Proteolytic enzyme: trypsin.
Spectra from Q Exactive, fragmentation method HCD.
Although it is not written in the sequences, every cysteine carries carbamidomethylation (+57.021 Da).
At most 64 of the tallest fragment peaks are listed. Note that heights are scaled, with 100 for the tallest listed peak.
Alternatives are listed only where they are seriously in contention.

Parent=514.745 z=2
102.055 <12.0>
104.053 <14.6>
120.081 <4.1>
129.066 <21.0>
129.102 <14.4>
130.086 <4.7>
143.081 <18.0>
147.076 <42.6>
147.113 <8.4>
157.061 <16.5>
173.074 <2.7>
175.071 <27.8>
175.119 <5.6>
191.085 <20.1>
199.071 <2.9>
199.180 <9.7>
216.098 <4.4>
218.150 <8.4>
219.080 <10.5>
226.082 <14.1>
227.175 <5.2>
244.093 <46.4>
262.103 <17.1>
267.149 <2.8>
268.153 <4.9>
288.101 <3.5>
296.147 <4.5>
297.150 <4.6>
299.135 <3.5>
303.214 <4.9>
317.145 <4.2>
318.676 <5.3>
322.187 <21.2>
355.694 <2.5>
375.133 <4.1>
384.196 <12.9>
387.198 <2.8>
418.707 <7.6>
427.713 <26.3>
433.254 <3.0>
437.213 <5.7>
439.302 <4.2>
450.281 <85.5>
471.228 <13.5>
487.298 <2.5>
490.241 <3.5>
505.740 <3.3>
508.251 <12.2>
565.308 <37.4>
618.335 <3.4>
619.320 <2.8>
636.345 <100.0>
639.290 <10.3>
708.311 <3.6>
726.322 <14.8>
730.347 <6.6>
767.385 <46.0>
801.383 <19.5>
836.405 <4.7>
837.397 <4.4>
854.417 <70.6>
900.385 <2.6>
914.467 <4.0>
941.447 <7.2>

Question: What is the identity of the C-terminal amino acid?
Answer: Lysine, K.

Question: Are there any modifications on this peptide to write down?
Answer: None.

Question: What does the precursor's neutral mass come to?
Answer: With 1.00728 as the proton mass, (m/z − 1.00728) × 2 = 1027.475 Da.

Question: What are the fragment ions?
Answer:
* 636.345 = y5
* 450.281 = y3
* 854.417 = y7
* 244.093 = b3-H2O
* 767.385 = y6
* 147.076 = a2
* 565.308 = y4
* 175.071 = b2
* 427.713 = y7²⁺
* 191.085 = SM-CO internal
* 262.103 = b3
* 157.061 = b2-H2O
* 104.053 = imm(M)
* 129.102 = y1-H2O
* 471.228 = y8²⁺
* 384.196 = y6²⁺
* 219.080 = SM internal
* 147.113 = y1
* 418.707 = y7-H2O²⁺
* 941.447 = y8
* 318.676 = y5²⁺
* 303.214 = y2
* 836.405 = y7-H2O
* 130.086 = y1-NH3
* 837.397 = y7-NH3
* 120.081 = imm(F)
* 375.133 = b4-H2O
* 490.241 = ADFR internal
* 618.335 = y5-H2O
* 505.740 = parent-H2O²⁺
* 433.254 = y3-NH3
* 619.320 = y5-NH3

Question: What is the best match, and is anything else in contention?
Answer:
- SSSMADFRK (99%)

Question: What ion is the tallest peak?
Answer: Peak m/z 636.345 -> y5: the last 5 residues (ADFRK), charge 1+.